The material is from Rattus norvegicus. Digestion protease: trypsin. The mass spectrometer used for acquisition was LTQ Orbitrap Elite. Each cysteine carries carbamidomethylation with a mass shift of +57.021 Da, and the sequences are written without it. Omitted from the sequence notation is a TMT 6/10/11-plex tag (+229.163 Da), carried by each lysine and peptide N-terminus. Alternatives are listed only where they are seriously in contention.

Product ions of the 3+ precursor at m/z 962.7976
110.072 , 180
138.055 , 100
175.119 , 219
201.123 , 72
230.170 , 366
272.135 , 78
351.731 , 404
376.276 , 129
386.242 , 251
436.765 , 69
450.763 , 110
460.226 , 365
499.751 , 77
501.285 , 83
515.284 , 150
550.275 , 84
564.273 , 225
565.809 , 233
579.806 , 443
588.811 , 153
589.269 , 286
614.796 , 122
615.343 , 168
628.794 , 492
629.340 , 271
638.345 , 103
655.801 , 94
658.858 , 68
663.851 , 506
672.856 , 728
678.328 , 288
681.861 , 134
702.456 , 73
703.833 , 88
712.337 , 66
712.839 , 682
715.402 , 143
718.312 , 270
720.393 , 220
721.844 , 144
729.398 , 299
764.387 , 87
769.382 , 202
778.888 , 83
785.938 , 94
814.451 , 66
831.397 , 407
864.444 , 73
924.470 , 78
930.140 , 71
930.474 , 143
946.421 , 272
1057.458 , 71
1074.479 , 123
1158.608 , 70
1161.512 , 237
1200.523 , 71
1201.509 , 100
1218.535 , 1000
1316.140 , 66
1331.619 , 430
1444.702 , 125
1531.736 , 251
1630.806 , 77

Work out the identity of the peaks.
y1 at 175.119 | y4 at 460.226 | y5 at 589.269 | y6 at 718.312 | y7 at 831.397 | y8 at 946.421 | y9 at 1074.479 | y10 at 1161.512 | y11 at 1218.535 | y12 at 1331.619 | y13 at 1444.702 | y14 at 1531.736 | y15 at 1630.806 | b2 at 702.456 | b2++ at 351.731 | b4++ at 499.751 | b5++ at 564.273 | b6++ at 628.794 | b7++ at 678.328 | b8++ at 721.844 | y2-NH3 at 272.135 | y9-NH3 at 1057.458 | y11-H2O at 1200.523 | y11-NH3 at 1201.509 | b3-H3PO4++ at 386.242 | b4-H3PO4++ at 450.763 | b5-H3PO4++ at 515.284 | b6-H3PO4 at 1158.608 | b6-H3PO4++ at 579.806 | b7-H3PO4++ at 629.340 | b8-H3PO4++ at 672.856 | b8-H2O++ at 712.839 | b9-H3PO4++ at 729.398 | b9-H2O++ at 769.382 | b10-H3PO4++ at 785.938 | b11-H3PO4++ at 814.451 | precursor-H3PO4+++ at 930.140 | SL internal at 201.123 | cleaved tag at 230.170 | precursor-H3PO4+++ iso1 at 930.474

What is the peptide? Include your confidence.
{"KDS[+79.9663]EEEVSLLGSQDIEEGNNR": "99%"}

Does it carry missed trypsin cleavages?
Yes: after K1 (1 in all).